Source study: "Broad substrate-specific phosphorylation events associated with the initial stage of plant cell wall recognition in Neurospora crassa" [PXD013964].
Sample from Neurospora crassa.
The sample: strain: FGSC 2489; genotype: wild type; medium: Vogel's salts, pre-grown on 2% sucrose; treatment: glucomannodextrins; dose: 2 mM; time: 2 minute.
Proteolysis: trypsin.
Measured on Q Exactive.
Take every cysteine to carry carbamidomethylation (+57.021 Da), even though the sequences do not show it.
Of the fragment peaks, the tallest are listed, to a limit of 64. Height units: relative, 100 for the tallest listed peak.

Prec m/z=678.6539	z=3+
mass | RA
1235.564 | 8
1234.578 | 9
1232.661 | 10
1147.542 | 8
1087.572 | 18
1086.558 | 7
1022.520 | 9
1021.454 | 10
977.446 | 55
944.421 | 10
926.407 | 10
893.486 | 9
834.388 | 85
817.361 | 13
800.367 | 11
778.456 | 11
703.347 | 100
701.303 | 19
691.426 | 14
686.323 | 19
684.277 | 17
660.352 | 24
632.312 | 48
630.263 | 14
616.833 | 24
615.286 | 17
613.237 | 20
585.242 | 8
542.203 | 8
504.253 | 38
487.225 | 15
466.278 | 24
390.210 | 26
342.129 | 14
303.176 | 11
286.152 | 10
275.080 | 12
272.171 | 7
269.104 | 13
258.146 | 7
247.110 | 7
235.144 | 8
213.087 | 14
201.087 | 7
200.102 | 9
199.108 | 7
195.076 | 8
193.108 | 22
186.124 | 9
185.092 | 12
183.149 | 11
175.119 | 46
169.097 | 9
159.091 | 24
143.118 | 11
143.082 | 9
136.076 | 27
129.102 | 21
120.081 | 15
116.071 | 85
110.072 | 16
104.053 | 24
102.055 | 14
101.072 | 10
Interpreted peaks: 703.35 = y6, 834.39 = y7, 977.45 = y8, 632.31 = y5, 175.12 = y1, 504.25 = y4, 390.21 = y3, 104.05 = immonium M, 613.24 = b7-NH3, 686.32 = y6-NH3, 701.30 = b8, 684.28 = b8-NH3, 615.29 = y5-NH3, 487.23 = y4-NH3, 630.26 = b7, 817.36 = y7-NH3, 275.08 = int(NC), 303.18 = y2, 800.37 = b9, 101.07 = immonium Q, 944.42 = b11, 926.41 = b11-H2O, 286.15 = y2-NH3, 1234.58 = y11, 200.10 = int(AQ), 143.08 = b2, 1147.54 = y10, 258.15 = int(AVS)
Match: AANCGGVAVSGLE[Methyl]MAQNSQR - 0.90
Calculated monoisotopic mass: 2032.9419 Da | Backbone bonds with an ion: 14 of 19 | Protein: NADP-specific glutamate dehydrogenase (gdh, P00369) | Species: Neurospora crassa | Residues the ladder does not order: N3-V7